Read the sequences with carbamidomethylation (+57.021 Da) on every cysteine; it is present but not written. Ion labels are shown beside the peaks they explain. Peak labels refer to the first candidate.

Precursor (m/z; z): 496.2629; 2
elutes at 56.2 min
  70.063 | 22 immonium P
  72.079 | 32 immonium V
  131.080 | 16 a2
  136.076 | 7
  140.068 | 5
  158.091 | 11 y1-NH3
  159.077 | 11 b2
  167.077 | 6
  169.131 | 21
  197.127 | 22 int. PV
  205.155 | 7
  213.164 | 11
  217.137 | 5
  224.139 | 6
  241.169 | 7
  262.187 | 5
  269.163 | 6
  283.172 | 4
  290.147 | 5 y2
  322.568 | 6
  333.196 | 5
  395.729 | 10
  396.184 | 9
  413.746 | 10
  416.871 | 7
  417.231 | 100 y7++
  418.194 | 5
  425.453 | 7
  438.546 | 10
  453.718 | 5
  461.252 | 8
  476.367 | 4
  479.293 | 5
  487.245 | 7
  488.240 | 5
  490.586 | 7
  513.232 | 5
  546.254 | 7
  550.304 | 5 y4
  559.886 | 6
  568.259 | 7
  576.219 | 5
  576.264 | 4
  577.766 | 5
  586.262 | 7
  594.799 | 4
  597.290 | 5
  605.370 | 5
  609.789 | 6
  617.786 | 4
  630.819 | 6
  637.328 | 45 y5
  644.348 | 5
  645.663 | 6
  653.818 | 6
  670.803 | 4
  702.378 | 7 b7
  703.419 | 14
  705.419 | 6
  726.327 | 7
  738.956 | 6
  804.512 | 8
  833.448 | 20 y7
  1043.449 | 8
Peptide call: ASPVSFLDR
Confidence: 90%
Modifications: none
Molecular formula: C44H70N12O14
Matched intensity: 46%
From protein: diaminopimelate epimerase (L484_008907, W9REY5)
Residues: 61-69
Precursor neutral mass: 990.511 Da
Residues whose order the peaks leave open: A1-S2, P3-V4, F6-L7, D8-R9

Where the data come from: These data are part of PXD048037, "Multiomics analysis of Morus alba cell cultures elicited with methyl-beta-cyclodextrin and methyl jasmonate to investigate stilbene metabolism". Taxon: Morus alba. Experimental condition: material: suspension culture cells; extract: total protein, phenol extraction, tryptic digest. The protein sample was treated with trypsin for digestion. Spectra were recorded on 6550 iFunnel Q-TOF LC/MS using CID fragmentation.